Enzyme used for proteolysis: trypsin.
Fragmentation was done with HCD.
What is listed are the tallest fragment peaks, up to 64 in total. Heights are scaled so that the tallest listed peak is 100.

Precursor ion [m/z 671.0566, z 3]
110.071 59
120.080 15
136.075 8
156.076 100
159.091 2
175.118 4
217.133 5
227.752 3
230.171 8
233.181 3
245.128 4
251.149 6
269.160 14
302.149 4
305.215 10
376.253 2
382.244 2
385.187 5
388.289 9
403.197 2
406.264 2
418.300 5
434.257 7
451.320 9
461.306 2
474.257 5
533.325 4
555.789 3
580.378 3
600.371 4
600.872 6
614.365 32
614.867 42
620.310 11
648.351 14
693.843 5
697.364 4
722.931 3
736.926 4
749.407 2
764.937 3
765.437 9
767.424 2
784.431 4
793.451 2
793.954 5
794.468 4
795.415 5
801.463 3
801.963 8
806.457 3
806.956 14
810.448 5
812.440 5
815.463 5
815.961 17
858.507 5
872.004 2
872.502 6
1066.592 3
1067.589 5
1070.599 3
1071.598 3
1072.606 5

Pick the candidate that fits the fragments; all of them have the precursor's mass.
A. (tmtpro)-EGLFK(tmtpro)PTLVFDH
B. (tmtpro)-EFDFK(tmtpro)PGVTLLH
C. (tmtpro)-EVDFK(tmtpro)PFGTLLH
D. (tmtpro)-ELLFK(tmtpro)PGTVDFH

The answer is C. b and y ions that find a matching peak: 2 for A, 7 for B, 12 for C and 2 for D.

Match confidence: 99%
Fragment annotation:
m/z 156.08: y1
m/z 110.07: H immonium
m/z 614.87: b5^2+ isotope
m/z 614.37: b5^2+
m/z 120.08: F immonium
m/z 648.35: b3
m/z 806.96: b9-NH3^2+
m/z 269.16: y2
m/z 305.22: tag ion
m/z 434.26: b1
m/z 251.15: y2-H2O
m/z 815.46: b9^2+
m/z 795.42: b4
m/z 217.13: int PF-CO
m/z 784.43: y7
m/z 533.33: b2
m/z 302.15: int PFG
m/z 245.13: int PF
m/z 794.47: int VDFK(tmtpro)
m/z 806.46: b9-H2O^2+
m/z 580.38: int FK(tmtpro)
m/z 764.94: b8^2+
m/z 403.20: int PFGT
m/z 382.24: y3
m/z 767.42: a4
m/z 872.00: b10^2+
m/z 406.26: a1